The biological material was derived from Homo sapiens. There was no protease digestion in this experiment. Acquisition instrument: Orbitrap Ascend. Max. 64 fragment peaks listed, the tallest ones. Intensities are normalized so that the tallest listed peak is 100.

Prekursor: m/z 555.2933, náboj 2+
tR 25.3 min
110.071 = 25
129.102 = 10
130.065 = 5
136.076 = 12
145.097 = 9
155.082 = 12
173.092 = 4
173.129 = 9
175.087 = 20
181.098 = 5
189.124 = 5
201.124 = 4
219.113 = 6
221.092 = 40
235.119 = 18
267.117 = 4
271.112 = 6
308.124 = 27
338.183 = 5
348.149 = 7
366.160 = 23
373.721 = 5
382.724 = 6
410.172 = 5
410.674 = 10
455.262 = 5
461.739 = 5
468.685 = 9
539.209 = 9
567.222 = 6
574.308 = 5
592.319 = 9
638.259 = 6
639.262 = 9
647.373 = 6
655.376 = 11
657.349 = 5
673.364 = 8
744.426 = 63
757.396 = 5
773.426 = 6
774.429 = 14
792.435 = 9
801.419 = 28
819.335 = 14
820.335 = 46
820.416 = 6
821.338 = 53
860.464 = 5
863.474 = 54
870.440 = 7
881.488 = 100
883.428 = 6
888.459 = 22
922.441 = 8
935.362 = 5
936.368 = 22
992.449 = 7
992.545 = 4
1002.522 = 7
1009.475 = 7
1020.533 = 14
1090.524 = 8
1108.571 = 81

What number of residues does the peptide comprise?
11 residues long.

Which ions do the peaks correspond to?
881.488,y9
744.426,y8
863.474,y9-H2O
110.071,Imm-H
366.160,b3
1020.533,b10
1002.522,b10-H2O
348.149,b3-H2O
647.373,y7
820.416,b8
455.262,PATGK internal
189.124,y2

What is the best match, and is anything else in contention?
* MPHPATGKTVA - 99%

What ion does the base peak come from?
m/z 881.488: y9, the last 9 residues (HPATGKTVA), charge 1+.

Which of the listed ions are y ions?
y2, y7, y8 and y9.

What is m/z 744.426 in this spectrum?
The ion y8 accounts for m/z 744.426: the last 8 residues (PATGKTVA), charge 1+.